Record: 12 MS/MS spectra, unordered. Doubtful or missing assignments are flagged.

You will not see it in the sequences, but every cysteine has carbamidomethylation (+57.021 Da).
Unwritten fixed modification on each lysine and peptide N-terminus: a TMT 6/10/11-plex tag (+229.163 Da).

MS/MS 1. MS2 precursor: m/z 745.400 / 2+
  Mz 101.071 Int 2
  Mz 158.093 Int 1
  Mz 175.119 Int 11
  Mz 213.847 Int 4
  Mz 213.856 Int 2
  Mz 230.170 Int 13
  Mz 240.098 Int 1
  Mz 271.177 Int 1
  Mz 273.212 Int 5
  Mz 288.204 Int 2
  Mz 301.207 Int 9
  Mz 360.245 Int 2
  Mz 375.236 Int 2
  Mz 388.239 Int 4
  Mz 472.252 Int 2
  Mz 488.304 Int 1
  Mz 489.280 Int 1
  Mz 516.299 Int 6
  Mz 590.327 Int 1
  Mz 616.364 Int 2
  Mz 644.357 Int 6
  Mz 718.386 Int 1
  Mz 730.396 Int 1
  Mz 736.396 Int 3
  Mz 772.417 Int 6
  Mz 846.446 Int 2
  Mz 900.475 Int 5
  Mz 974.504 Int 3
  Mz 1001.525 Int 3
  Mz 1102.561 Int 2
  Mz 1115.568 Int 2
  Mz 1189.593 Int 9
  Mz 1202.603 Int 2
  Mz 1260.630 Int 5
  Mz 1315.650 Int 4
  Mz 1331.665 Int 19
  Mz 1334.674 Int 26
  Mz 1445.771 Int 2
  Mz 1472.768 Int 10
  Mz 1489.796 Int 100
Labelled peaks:
101.071	Imm-Q
158.093	y_1-NH3
175.119	y_1
230.170	intact tag
271.177	y_2-NH3
273.212	a_1
288.204	y_2
301.207	b_1
360.245	a_2
375.236	y_3
388.239	b_2
472.252	y_4-NH3
488.304	a_3
489.280	y_4
516.299	b_3
590.327	y_5
616.364	a_4
644.357	b_4
718.386	y_6
736.396	precursor-H2O++
772.417	b_5
846.446	y_7
900.475	b_6
974.504	y_8
1001.525	b_7
1102.561	y_9
1115.568	b_8
1189.593	y_10
1202.603	b_9
1489.796	precursor
Suggested sequence: ASQQQQTNSIR
ID confidence: 0.99
Theoretical neutral mass: 1488.7848 Da; Cleavages seen: 10 of 10; Source protein: Nibrin (NBN, O60934); Taxon: Homo sapiens; Neutral mass: 1488.785 Da

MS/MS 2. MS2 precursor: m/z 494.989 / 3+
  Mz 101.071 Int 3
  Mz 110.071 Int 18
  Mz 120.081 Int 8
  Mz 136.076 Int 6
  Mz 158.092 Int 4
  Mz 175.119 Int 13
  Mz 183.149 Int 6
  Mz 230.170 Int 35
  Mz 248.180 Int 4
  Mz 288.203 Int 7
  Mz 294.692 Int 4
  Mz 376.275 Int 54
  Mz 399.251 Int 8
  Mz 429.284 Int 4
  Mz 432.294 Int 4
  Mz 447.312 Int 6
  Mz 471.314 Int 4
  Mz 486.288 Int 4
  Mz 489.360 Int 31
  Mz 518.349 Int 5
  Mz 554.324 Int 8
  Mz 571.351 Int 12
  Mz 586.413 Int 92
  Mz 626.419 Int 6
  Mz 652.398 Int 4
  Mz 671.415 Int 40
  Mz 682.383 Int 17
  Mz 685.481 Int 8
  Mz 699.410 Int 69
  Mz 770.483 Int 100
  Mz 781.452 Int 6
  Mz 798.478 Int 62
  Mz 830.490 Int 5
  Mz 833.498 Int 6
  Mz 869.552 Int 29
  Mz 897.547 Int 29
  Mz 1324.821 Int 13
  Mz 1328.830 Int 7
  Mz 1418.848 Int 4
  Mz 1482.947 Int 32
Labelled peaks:
101.071	Imm-Q
230.170	intact tag
376.275	y_1
489.360	y_2
554.324	b_3-NH3
571.351	b_3
586.413	y_3
671.415	a_4
682.383	b_4-NH3
685.481	y_4
699.410	b_4
770.483	a_5
781.452	b_5-NH3
798.478	b_5
869.552	a_6
897.547	b_6
1482.947	precursor
Suggested sequence: RGQQVVPLK
ID confidence: 0.99
Theoretical neutral mass: 1481.9448 Da; Cleavages seen: 6 of 8; Source protein: Periplakin (PPL, O60437); Taxon: Homo sapiens; Neutral mass: 1481.945 Da

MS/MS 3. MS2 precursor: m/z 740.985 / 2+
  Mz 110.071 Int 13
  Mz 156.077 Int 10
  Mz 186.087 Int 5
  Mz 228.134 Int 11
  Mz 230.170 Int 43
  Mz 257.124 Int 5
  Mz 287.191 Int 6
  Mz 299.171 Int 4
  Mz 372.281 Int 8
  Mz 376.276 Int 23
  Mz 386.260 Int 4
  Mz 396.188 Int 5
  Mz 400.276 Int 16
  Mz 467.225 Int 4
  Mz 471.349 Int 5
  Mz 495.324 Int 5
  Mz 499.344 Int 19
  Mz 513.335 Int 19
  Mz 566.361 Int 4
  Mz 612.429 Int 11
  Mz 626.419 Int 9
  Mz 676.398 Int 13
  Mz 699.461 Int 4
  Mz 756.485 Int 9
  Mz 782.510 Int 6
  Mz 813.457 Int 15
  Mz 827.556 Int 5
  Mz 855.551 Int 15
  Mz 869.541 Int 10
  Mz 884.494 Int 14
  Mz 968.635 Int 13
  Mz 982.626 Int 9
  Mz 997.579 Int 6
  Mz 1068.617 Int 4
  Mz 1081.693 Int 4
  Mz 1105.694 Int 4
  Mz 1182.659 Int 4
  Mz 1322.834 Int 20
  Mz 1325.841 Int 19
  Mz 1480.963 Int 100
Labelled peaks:
110.071	Imm-H
230.170	intact tag
287.191	b_1
372.281	a_2
376.276	y_1
400.276	b_2
471.349	a_3
495.324	y_2-H2O
499.344	b_3
513.335	y_2
612.429	b_4
626.419	y_3
699.461	b_5
756.485	b_6
782.510	y_5
827.556	a_7
855.551	b_7
869.541	y_6
968.635	b_8
982.626	y_7
1081.693	y_8
1105.694	b_9
1480.963	precursor
Suggested sequence: GLVLSGVLHK
ID confidence: 0.99
Theoretical neutral mass: 1479.9543 Da; Cleavages seen: 9 of 9; Source protein: Serpin B3 (SERPINB3, P29508); Taxon: Homo sapiens; Neutral mass: 1479.955 Da

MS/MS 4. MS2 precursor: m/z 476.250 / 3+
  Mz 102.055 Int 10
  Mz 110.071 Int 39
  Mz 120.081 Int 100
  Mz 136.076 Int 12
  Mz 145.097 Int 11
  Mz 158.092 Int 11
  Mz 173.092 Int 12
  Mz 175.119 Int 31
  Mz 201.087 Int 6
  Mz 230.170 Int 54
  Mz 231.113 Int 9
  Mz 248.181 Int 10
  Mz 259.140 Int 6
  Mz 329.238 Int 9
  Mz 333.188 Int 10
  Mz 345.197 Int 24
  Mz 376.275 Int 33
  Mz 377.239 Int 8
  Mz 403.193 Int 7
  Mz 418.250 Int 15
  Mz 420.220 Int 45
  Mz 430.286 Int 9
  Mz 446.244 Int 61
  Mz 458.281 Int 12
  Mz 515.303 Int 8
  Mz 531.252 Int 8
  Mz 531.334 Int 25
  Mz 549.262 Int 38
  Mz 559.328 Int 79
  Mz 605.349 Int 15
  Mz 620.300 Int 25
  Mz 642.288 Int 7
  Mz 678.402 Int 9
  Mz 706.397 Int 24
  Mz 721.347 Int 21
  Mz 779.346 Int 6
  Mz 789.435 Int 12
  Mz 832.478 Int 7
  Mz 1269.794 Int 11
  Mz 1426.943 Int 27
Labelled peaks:
102.055	Imm-E
120.081	Imm-F
145.097	internal TA-CO
158.092	y_1-NH3
173.092	internal TA
175.119	y_1
201.087	internal AE
230.170	intact tag
259.140	y_2-NH3
333.188	y_3
345.197	b_1
403.193	y_4-NH3
418.250	a_2
420.220	y_4
446.244	b_2
531.252	y_5-H2O
531.334	a_3
549.262	y_5
559.328	b_3
620.300	y_6
678.402	a_4
706.397	b_4
721.347	y_7
789.435	b_5-H2O
Suggested sequence: DTLFTAESGTR
ID confidence: 0.99
Theoretical neutral mass: 1425.7303 Da; Cleavages seen: 9 of 10; Source protein: Collagen alpha-1(XIV) chain (COL14A1, Q05707); Taxon: Homo sapiens; Neutral mass: 1425.728 Da

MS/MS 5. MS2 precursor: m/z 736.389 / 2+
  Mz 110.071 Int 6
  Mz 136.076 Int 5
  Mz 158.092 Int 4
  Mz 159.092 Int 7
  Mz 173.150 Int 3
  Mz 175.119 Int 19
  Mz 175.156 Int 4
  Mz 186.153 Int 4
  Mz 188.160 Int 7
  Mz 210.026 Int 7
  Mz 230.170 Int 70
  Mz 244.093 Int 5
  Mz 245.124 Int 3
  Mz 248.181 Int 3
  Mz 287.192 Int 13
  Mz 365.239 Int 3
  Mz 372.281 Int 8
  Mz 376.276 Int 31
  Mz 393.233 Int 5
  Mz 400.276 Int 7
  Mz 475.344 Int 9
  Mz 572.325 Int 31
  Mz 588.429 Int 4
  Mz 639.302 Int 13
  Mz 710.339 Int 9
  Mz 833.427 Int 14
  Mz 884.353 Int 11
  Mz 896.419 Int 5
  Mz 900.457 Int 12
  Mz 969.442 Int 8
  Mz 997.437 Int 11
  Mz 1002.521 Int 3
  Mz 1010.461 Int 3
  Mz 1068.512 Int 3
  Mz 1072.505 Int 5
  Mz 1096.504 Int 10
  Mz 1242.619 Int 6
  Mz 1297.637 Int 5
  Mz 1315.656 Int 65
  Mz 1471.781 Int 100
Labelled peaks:
136.076	Imm-Y
158.092	y_1-NH3
175.119	y_1
230.170	intact tag
1297.637	b_9
1471.781	precursor
Suggested sequence: FSISENNYIR
ID confidence: 0.60
Also possible: GPRGWERGGDR 0.05
The evidence is split between these peptides.
Neutral mass: 1470.763 Da

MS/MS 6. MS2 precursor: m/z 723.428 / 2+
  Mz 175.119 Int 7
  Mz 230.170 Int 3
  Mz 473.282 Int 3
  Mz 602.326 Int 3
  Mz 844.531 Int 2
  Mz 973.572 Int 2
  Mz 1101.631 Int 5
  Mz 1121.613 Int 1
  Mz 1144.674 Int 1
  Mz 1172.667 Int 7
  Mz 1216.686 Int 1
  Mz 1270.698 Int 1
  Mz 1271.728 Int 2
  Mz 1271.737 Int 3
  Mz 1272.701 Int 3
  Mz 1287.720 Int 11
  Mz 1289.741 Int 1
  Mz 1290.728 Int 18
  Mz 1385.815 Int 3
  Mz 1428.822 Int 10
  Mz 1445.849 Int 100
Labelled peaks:
175.119	y_1
230.170	intact tag
473.282	y_4
602.326	y_5
844.531	b_4
973.572	b_5
1101.631	b_6
1144.674	a_7
1172.667	b_7
1271.737	b_8
1445.849	precursor
Suggested sequence: GKAEEQAVR
ID confidence: 0.99
Theoretical neutral mass: 1444.8404 Da; Cleavages seen: 5 of 8; Source protein: Plectin (PLEC, Q15149); Taxon: Homo sapiens; Neutral mass: 1444.841 Da

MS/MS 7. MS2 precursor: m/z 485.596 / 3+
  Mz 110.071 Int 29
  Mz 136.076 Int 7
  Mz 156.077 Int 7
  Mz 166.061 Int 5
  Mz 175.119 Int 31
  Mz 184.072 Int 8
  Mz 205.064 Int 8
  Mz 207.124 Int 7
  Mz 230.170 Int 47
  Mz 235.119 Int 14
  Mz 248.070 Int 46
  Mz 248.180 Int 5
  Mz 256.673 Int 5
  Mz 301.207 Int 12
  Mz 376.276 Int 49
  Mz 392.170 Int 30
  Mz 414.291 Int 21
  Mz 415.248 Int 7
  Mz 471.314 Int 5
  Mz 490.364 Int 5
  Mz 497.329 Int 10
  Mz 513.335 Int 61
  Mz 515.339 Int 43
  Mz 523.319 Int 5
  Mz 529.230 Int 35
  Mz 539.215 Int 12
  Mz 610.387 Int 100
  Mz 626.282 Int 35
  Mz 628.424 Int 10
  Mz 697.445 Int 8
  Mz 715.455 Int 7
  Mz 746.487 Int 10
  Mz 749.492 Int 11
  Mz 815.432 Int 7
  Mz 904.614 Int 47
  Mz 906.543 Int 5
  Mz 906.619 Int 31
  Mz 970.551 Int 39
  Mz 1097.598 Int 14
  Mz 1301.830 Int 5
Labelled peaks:
110.071	Imm-H
175.119	y_1
230.170	intact tag
301.207	b_1
392.170	y_3
414.291	b_2
497.329	b_3-H2O
515.339	b_3
529.230	y_4
626.282	y_5
628.424	b_4
697.445	b_5-H2O
715.455	b_5
Suggested sequence: ALTISNPHGCR
ID confidence: 0.99
Theoretical neutral mass: 1453.7663 Da; Cleavages seen: 9 of 10; Source protein: Interferon regulatory factor 5 (IRF5, Q13568); Taxon: Homo sapiens; Neutral mass: 1453.766 Da

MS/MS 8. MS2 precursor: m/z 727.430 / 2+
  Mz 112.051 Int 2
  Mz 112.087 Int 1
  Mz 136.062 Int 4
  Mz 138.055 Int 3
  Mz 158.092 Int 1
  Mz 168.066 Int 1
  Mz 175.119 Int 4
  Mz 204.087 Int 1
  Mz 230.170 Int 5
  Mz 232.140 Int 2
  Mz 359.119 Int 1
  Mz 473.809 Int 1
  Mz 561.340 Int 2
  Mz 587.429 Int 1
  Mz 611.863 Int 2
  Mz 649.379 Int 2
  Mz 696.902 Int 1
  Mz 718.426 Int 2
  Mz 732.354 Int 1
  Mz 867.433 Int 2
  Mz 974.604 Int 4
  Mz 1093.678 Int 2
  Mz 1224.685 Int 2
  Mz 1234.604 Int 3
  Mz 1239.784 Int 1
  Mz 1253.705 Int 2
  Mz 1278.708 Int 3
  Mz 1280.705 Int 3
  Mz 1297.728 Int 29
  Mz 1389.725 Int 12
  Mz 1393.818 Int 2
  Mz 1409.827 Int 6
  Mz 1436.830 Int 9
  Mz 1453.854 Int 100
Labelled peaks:
112.087	Imm-R-NH3
158.092	y_1-NH3
175.119	y_1
230.170	intact tag
232.140	y_2
561.340	b_6++
587.429	b_1
611.863	b_7++
718.426	precursor-H2O++
867.433	y_8
974.604	b_5
1453.854	precursor
Suggested sequence: KSATQFTGR
ID confidence: 0.90
Theoretical neutral mass: 1452.8455 Da; Cleavages seen: 5 of 8; Source protein: NAD(P)H-hydrate epimerase (NAXE, Q8NCW5); Taxon: Homo sapiens; Neutral mass: 1452.845 Da

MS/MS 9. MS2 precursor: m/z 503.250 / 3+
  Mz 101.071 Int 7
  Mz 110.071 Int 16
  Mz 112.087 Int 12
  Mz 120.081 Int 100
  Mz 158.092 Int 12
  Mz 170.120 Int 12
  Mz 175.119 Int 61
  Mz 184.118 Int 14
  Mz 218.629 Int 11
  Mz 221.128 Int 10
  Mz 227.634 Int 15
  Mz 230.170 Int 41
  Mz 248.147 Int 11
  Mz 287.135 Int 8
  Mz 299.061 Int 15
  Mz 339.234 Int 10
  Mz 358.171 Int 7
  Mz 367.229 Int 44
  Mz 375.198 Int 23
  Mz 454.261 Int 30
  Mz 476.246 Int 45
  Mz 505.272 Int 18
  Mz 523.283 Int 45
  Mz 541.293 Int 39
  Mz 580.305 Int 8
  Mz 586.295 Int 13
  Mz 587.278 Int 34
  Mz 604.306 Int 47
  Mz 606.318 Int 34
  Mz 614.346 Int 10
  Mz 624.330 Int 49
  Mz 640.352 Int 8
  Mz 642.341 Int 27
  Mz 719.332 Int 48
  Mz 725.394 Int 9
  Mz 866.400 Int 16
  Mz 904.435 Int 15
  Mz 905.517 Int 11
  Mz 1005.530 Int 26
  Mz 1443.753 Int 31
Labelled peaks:
101.071	Imm-Q
110.071	Imm-H
112.087	Imm-R-NH3
120.081	Imm-F
158.092	y_1-NH3
175.119	y_1
184.118	b_1++
218.629	b_2-H2O++
227.634	b_2++
230.170	intact tag
287.135	y_2-NH3
339.234	a_1
358.171	y_3-NH3
367.229	b_1
375.198	y_3
454.261	b_2
476.246	y_4
523.283	b_3-H2O
541.293	b_3
586.295	y_5-H2O
587.278	y_5-NH3
604.306	y_5
614.346	a_4
624.330	b_4-H2O
642.341	b_4
719.332	y_6
866.400	y_7
904.435	b_6
Suggested sequence: HSSTFDQTAER
ID confidence: 0.99
Theoretical neutral mass: 1506.7266 Da; Cleavages seen: 9 of 10; Source protein: TSC22 domain family protein 2 (TSC22D2, O75157); Taxon: Homo sapiens; Neutral mass: 1506.728 Da

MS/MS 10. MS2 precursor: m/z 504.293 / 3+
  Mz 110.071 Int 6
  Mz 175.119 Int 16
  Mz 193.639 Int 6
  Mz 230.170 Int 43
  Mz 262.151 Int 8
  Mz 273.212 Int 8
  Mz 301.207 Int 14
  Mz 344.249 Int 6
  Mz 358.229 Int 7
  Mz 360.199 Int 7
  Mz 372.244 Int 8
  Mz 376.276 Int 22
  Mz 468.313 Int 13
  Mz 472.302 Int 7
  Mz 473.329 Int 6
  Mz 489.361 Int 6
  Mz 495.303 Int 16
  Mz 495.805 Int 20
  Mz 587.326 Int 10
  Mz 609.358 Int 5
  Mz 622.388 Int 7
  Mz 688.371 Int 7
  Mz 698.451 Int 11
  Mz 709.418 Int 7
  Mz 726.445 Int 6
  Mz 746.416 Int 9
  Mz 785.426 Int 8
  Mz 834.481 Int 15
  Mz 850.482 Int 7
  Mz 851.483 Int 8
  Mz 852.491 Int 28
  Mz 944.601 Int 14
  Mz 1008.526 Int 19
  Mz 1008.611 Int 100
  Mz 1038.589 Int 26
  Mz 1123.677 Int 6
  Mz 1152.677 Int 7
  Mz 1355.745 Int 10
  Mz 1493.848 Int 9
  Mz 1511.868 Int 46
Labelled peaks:
175.119	y_1
193.639	b_1++
230.170	intact tag
360.199	y_3
468.313	b_2-NH3
587.326	y_5
622.388	b_4-NH3
688.371	y_6
698.451	a_5
709.418	b_5-NH3
726.445	b_5
785.426	y_7
1008.526	y_10-H2O
1038.589	b_8
Suggested sequence: RVPGSPTNLANR
ID confidence: 0.99
Theoretical neutral mass: 1509.8579 Da; Cleavages seen: 7 of 11; Source protein: Basement membrane-specific heparan sulfate proteoglycan core protein (HSPG2, P98160); Taxon: Homo sapiens; Neutral mass: 1509.857 Da

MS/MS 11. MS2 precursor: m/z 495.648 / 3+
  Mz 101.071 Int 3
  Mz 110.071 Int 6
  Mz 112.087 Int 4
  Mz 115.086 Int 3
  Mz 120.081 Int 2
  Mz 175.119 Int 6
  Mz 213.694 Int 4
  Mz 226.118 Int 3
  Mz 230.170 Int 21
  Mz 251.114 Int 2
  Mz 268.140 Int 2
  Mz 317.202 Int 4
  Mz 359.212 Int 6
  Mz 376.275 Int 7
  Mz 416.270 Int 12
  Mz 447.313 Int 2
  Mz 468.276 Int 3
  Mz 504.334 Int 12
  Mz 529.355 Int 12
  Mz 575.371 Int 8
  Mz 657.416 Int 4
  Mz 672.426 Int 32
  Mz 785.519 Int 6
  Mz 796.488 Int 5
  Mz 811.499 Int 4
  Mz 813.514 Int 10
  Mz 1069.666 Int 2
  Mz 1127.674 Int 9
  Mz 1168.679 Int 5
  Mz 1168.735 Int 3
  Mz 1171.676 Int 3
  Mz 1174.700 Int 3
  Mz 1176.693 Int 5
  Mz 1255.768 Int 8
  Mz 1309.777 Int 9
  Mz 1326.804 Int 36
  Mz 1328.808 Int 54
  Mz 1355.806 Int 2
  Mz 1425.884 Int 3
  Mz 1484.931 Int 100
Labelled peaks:
101.071	Imm-Q
112.087	Imm-R-NH3
226.118	internal PAG
230.170	intact tag
317.202	b_1
376.275	y_1
416.270	b_2
447.313	y_2
504.334	y_3
529.355	b_3
575.371	y_4
657.416	b_4
672.426	y_5
785.519	a_5
796.488	b_5-NH3
811.499	y_6-NH3
813.514	b_5
1069.666	y_8
1168.735	y_9
1484.931	precursor
Suggested sequence: SVLQRPAGAK
ID confidence: 0.99
Theoretical neutral mass: 1483.9240 Da; Cleavages seen: 9 of 9; Source protein: Segment polarity protein dishevelled homolog DVL-2 (DVL2, O14641); Taxon: Homo sapiens; Neutral mass: 1483.922 Da

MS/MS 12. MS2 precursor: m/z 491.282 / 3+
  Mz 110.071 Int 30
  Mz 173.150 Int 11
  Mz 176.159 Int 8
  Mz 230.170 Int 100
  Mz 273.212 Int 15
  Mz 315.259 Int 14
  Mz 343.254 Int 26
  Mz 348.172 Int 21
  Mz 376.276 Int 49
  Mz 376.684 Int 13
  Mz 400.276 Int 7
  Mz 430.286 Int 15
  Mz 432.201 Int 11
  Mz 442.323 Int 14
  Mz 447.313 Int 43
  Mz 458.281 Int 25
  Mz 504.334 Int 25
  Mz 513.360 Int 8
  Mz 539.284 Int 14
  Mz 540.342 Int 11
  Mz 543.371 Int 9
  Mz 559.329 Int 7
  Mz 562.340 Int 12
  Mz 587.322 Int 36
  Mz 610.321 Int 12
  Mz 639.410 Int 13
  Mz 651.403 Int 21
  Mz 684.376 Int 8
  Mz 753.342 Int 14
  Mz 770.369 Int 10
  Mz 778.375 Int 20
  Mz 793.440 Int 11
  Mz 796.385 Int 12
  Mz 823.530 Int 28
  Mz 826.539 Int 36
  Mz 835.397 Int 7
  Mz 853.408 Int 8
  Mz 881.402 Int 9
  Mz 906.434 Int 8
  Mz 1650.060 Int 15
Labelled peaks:
110.071	Imm-H
230.170	intact tag
315.259	a_1
343.254	b_1
376.276	y_1
430.286	a_2
447.313	y_2
458.281	b_2
504.334	y_3
559.329	a_3
587.322	b_3
651.403	y_4
684.376	b_4
Suggested sequence: LDEPHFGAK
ID confidence: 0.99
Theoretical neutral mass: 1470.8237 Da; Cleavages seen: 8 of 8; Source protein: Protein phosphatase 1L (PPM1L, Q5SGD2); Taxon: Homo sapiens; Neutral mass: 1470.824 Da

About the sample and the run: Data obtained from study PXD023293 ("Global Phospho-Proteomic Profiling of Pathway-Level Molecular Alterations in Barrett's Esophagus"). The sample under study is from Homo sapiens. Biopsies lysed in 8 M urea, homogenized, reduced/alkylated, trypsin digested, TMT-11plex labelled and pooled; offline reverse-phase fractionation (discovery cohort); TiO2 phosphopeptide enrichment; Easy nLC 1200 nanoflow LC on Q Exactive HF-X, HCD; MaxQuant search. The proteins underwent trypsin digestion. The mass spectrometer was Q Exactive HF-X. Multiply charged fragments may be listed at their singly charged m/z, since the data were charge-deconvoluted.